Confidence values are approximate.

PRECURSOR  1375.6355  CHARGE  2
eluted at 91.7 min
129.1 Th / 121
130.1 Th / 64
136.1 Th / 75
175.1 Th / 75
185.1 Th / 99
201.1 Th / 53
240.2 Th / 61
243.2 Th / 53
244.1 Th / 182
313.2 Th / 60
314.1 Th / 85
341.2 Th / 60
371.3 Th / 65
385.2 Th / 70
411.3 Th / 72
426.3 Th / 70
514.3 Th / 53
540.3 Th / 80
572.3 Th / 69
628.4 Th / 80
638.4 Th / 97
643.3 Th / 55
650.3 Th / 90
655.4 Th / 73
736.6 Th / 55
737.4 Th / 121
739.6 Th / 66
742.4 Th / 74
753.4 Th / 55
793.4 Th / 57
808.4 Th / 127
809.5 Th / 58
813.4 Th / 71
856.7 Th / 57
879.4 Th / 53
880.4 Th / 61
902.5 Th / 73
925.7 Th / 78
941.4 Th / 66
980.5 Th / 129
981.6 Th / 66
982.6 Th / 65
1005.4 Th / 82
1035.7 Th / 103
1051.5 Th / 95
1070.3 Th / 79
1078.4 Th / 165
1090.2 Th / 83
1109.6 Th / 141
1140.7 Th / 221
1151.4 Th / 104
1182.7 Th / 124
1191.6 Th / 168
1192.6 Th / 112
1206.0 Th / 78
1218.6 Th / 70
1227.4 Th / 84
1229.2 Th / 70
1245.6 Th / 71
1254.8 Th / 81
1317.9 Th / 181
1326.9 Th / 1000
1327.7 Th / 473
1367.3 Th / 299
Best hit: ALEAELDAQHLSETFDNIDNLS[Phospho]PK
P(correct): 0.98
Modifications: phosphorylation on S22 | Precursor error: +2.9 ppm | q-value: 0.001 | Protein: Adenomatous polyposis coli protein (Apc, Q61315) | Organism: Mus musculus | Order not shown by the fragments: A1-L2, L6-D7, H10-L11, S12-D16, N17-I18, N20-L21, P23-K24
Assignments:
129.1 Th / 121 [y1-H2O]
130.1 Th / 64 [unassigned]
136.1 Th / 75 [unassigned]
175.1 Th / 75 [unassigned]
185.1 Th / 99 [b2]
201.1 Th / 53 [unassigned]
240.2 Th / 61 [unassigned]
243.2 Th / 53 [unassigned]
244.1 Th / 182 [y2]
313.2 Th / 60 [y3-H3PO4]
314.1 Th / 85 [b3]
341.2 Th / 60 [unassigned]
371.3 Th / 65 [unassigned]
385.2 Th / 70 [b4]
411.3 Th / 72 [y3]
426.3 Th / 70 [y4-H3PO4]
514.3 Th / 53 [b5]
540.3 Th / 80 [y5-H3PO4]
572.3 Th / 69 [unassigned]
628.4 Th / 80 [unassigned]
638.4 Th / 97 [y5]
643.3 Th / 55 [unassigned]
650.3 Th / 90 [unassigned]
655.4 Th / 73 [y6-H3PO4]
736.6 Th / 55 [unassigned]
737.4 Th / 121 [unassigned]
739.6 Th / 66 [unassigned]
742.4 Th / 74 [b7]
753.4 Th / 55 [y6]
793.4 Th / 57 [unassigned]
808.4 Th / 127 [unassigned]
809.5 Th / 58 [unassigned]
813.4 Th / 71 [b8]
856.7 Th / 57 [unassigned]
879.4 Th / 53 [unassigned]
880.4 Th / 61 [unassigned]
902.5 Th / 73 [unassigned]
925.7 Th / 78 [unassigned]
941.4 Th / 66 [b9]
980.5 Th / 129 [y8]
981.6 Th / 66 [y8 M+1]
982.6 Th / 65 [unassigned]
1005.4 Th / 82 [y17++]
1035.7 Th / 103 [unassigned]
1051.5 Th / 95 [unassigned]
1070.3 Th / 79 [unassigned]
1078.4 Th / 165 [b10 or y9-NH3]
1090.2 Th / 83 [unassigned]
1109.6 Th / 141 [unassigned]
1140.7 Th / 221 [unassigned]
1151.4 Th / 104 [unassigned]
1182.7 Th / 124 [unassigned]
1191.6 Th / 168 [b11]
1192.6 Th / 112 [b11 M+1]
1206.0 Th / 78 [unassigned]
1218.6 Th / 70 [unassigned]
1227.4 Th / 84 [unassigned]
1229.2 Th / 70 [unassigned]
1245.6 Th / 71 [y11-H3PO4]
1254.8 Th / 81 [unassigned]
1317.9 Th / 181 [unassigned]
1326.9 Th / 1000 [precursor-H3PO4++]
1327.7 Th / 473 [unassigned]
1367.3 Th / 299 [unassigned]

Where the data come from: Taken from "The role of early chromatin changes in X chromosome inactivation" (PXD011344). Species of origin: Mus musculus. Conditions of this sample: strain: TX1072 female embryonic stem cell line or derived clone; material: embryonic stem cell nuclear extract; extract: anti-FLAG immunoprecipitation, on-bead digest. The protein sample was treated with trypsin for digestion. Which instrument and fragmentation? Orbitrap Fusion and HCD. Fragment m/z values are accurate only to about 0.5.